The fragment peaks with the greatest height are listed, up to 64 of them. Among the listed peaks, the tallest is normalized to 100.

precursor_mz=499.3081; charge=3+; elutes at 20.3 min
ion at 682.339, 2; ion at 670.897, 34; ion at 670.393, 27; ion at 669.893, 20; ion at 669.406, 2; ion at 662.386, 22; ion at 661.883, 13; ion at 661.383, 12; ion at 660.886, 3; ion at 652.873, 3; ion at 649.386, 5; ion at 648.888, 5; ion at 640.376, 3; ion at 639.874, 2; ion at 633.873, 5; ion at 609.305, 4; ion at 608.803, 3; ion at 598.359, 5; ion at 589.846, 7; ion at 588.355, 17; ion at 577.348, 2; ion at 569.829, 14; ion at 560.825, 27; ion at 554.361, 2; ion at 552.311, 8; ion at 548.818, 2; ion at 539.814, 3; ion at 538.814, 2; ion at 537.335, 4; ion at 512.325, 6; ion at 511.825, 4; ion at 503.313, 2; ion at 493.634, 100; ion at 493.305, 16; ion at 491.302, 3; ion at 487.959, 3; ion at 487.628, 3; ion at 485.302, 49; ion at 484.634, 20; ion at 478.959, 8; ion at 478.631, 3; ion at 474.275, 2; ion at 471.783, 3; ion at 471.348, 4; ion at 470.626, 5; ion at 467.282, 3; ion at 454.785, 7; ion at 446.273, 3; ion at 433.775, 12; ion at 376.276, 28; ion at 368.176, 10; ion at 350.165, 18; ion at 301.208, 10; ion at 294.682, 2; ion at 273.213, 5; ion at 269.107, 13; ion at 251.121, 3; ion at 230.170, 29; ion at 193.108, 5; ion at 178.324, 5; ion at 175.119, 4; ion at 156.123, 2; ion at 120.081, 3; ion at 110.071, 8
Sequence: [+229.1629]-APRPTRPDK[+229.1629], 0.99
Molecular formula: C60[13C]8H116N18[15N]2O17 | Calculated mass: 1494.9036 Da | Error: -0.8 ppm | Matched intensity: 42% | Cleavages seen: 5 of 8 | From protein: Large ribosomal subunit protein eL15 (RPL15, P61313) | Measured neutral mass: 1494.902 Da
Fragment matches:
tag ion 230.170
a1 273.213
y3++ 294.682
b1 301.208
y1 376.276
b6-NH3++ 446.273
b6++ 454.785
y6++ 471.783
y2-NH3 474.275
y2 491.302
precursor-H2O+++ 493.305
precursor-NH3+++ 493.634
b7++ 503.313
b3-NH3 537.335
b8-NH3++ 552.311
b3 554.361
b8++ 560.825
y3 588.355
y8-NH3++ 589.846
y8++ 598.359

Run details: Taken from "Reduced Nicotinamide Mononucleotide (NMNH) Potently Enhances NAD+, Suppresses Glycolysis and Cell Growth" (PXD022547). Biological source: Homo sapiens. Conditions of this sample: material: cultured cells. Peptides were generated by digestion with trypsin. Acquisition: HCD on Orbitrap Fusion Lumos.